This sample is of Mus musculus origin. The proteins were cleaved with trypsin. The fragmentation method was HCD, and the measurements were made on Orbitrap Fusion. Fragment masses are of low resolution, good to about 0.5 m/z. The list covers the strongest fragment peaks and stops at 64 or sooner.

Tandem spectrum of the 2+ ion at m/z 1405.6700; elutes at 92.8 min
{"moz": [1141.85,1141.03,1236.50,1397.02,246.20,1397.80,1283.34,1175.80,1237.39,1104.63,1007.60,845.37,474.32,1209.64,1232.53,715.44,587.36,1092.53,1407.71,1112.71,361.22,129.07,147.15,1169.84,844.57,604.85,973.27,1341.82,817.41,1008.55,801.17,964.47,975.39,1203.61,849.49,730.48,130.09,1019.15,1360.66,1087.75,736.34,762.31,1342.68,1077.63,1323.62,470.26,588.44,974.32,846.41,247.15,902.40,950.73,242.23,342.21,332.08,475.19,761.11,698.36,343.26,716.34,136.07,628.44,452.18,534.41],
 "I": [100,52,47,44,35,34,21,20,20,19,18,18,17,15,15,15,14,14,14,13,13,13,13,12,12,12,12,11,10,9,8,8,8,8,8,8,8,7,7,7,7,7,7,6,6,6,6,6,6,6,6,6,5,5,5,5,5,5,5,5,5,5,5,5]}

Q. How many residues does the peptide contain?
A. Its length is 23 residues.

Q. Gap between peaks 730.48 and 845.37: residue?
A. Gap: 114.89 | Match: aspartate (D) | Residue mass: 115.03

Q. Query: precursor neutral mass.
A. 2809.325 Da. Working: subtract the proton mass 1.00728 from the m/z, then multiply by 2.

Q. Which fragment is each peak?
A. {"129.07": "y1-H2O+", "136.07": "imm Y", "147.15": "y1+", "246.20": "y2+", "332.08": "b3+", "361.22": "y3+", "474.32": "y4+", "475.19": "y4+ 13C", "587.36": "y5+", "588.44": "y5+ 13C", "698.36": "y6-NH3+", "715.44": "y6+", "716.34": "y6+ 13C", "730.48": "b6+", "817.41": "a7+", "844.57": "y7+", "845.37": "b7+", "846.41": "b7+ 13C", "902.40": "b15++", "1007.60": "y8+", "1008.55": "y8+ 13C", "1104.63": "y9-H2O+ or b9+", "1112.71": "b18++", "1175.80": "y19++", "1209.64": "y10+", "1232.53": "b10+", "1283.34": "b21++", "1360.66": "b11+", "1397.02": "parent-H2O++"}

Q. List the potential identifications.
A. EMAEIRDQMQQQLSDYEQLLDVK
Probability correct: 99%

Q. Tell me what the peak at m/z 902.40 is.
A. What appears at m/z 902.40 is b15++, namely the first 15 residues (EMAEIRDQMQQQLSD), charge 2+.

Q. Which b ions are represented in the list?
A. b3, b6, b7, b10, b11, b15, b18 and b21.